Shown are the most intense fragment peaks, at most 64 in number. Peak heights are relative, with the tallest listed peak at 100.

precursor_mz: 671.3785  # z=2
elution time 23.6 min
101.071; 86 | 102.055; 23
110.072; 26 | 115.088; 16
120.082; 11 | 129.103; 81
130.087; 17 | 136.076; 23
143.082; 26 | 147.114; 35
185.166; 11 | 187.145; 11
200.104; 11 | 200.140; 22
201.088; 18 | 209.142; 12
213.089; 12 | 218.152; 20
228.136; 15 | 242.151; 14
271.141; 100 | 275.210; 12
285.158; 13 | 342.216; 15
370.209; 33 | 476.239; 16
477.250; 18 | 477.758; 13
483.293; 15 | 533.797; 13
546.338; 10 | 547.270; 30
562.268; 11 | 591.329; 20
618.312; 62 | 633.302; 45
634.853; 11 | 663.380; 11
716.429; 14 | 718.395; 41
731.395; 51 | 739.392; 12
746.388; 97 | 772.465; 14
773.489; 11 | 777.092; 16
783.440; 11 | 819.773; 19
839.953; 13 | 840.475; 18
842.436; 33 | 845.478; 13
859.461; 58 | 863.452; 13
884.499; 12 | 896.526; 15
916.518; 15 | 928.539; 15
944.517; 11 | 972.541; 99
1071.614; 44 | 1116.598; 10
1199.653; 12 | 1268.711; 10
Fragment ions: 147.114 y_1, 218.152 y_2, 476.239 y_4, 547.270 y_5, 618.312 y_6, 731.395 y_7, 859.461 y_8, 972.541 y_9, 1071.614 y_10, 1199.653 y_11, 143.082 b_2, 271.141 b_3, 370.209 b_4, 483.293 b_5, 129.103 y_1-H2O, 130.087 y_1-NH3, 200.140 y_2-H2O, 842.436 y_8-NH3, 591.329 y_11-H2O++, 115.088 a_2, 342.216 a_4, 200.104 internal AQ, 201.088 internal AE, 228.136 internal QV, 242.151 internal LQ, 101.071 Imm-Q, 102.055 Imm-E
Proposed sequence: AAQVLQIAAEEAK
Chance of being right: 99%
Intensity explained: 60%
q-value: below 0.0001
From protein: 3-sulfolactaldehyde dehydrogenase (DEACI_1737, A0A8S0W4R4)
Location: 103-115
Species: Acididesulfobacillus acetoxydans
Neutral mass: 1340.742 Da
Order not shown by the fragments: none
Probably co-isolated: ADVLKAQGLAEAEAVEAKAK, 3+, precursor 671.38. Ions: 716.429 y_7, 783.440 b_8, 845.478 y_8, 896.526 b_9, 916.518 y_9, 1116.598 y_11

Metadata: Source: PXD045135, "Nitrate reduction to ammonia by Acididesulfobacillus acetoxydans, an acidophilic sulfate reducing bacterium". Sample: Acididesulfobacillus acetoxydans. Conditions of this sample: strain: DSM 29876; material: cells; medium: anoxic basal medium with glycerol and yeast extract; time: mid-exponential phase; treatment: sulfate as electron acceptor (20 mM sulfate). The peptides come from proteins digested with trypsin. MS2 spectra: HCD, acquired on Orbitrap Exploris 480.